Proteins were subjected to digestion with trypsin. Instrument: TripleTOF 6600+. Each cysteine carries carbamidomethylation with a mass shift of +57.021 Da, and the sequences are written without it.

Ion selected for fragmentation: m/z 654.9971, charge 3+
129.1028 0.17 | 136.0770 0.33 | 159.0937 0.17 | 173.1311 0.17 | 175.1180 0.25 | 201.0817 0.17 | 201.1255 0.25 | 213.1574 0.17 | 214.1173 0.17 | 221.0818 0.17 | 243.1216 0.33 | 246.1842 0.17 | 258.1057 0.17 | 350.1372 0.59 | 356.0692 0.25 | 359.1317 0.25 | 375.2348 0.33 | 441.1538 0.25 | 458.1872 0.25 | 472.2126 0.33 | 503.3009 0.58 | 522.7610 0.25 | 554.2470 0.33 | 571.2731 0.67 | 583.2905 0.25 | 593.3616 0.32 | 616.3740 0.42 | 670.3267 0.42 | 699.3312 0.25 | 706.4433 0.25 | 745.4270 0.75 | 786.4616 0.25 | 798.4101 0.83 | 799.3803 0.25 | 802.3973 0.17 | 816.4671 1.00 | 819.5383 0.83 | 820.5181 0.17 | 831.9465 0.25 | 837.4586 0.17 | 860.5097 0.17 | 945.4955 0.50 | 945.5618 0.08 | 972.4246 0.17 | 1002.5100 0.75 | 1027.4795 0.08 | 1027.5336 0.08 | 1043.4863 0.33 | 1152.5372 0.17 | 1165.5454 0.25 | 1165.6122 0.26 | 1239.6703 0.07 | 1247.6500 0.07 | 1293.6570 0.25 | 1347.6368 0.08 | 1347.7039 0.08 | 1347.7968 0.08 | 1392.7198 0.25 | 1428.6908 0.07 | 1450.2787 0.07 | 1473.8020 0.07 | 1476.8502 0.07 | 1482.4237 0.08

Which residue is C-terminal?
R, arginine.

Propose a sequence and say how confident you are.
VNEDIVQYGEAEIQSIR
Estimated probability: 0.99

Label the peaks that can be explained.
816.47 (y7), 798.41 (b7), 1002.51 (y9), 745.43 (y6), 571.27 (b5), 350.14 (YGE internal), 503.30 (y4), 945.50 (y8), 616.37 (y5), 136.08 (immonium Y), 375.23 (y3), 554.25 (b5-17), 175.12 (y1), 441.15 (b4-17), 458.19 (b4), 583.29 (y10^2), 1293.66 (y11), 1392.72 (y12), 213.16 (IV internal), 214.12 (b2), 802.40 (y14-17^2)